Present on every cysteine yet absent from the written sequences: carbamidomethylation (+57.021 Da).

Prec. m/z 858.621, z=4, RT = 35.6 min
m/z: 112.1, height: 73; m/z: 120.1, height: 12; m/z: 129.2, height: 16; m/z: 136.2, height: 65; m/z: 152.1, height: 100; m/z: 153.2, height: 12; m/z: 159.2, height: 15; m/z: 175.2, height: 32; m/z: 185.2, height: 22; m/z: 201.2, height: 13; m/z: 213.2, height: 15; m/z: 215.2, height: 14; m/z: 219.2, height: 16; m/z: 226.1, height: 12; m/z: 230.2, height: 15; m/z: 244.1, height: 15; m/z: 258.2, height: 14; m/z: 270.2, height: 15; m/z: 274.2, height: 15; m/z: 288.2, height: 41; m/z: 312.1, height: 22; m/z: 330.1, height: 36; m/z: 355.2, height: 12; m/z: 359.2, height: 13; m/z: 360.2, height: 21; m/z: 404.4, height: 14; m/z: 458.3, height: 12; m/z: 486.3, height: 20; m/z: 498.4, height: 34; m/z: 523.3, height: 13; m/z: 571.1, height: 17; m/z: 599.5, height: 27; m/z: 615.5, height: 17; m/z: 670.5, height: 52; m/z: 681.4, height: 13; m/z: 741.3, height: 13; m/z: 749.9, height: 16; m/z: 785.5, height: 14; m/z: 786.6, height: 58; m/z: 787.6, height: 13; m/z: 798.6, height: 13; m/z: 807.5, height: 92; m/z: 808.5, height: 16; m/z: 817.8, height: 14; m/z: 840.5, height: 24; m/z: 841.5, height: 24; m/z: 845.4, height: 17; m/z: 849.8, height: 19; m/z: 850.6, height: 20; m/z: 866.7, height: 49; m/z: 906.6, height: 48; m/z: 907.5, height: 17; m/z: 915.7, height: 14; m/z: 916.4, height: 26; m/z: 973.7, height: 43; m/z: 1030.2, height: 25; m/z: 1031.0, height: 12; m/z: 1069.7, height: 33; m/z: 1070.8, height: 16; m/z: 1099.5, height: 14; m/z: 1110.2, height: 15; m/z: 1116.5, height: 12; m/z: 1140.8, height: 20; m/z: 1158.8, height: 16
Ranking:
  QSCQHCEDAPCIDVCPTGASWRDEQGIVR - high, 90%
Molecular formula: C138H215N45O50S4; Calculated monoisotopic mass: 3430.4547 Da; Explained intensity: 21%; Bond coverage: 9 of 28; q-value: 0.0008; Order not fixed by the main ion series: Q1-D8, C11-I12, P16-I27
Peaks accounted for: 175.2 = y1, 274.2 = y2, 786.6 = y14 2+, 866.7 = y15 2+, 916.4 = y16 2+, 973.7 = y17 2+, 1110.2 = y19 2+, 523.3 = b8 2+, 1116.5 = b9, 359.2 = b3-NH3, 1030.2 = y18 2+ or b17 2+, 1158.8 = y20 2+ or y9, 159.2 = imm. W

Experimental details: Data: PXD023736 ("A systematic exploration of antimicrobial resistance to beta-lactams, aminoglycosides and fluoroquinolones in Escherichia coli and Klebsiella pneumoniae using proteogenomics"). The sample was sourced from Escherichia coli. Clinical Escherichia coli and Klebsiella pneumoniae isolates were profiled by whole genome sequencing, broth microdilution susceptibility testing and shotgun proteomics to see which antimicrobial resistance proteins can be detected by LC-MS/MS and explain resistance to beta-lactams, aminoglycosides and fluoroquinolones. Protein abundances, including porins, were compared between resistant and susceptible isolates. Recorded for this sample: material: cell pellet; medium: Mueller-Hinton II broth; time: overnight culture. The sample was digested using trypsin. The instrument in this experiment was Orbitrap Fusion Lumos; ions were fragmented by HCD. Low-resolution MS/MS; allow 0.5 m/z on fragment masses.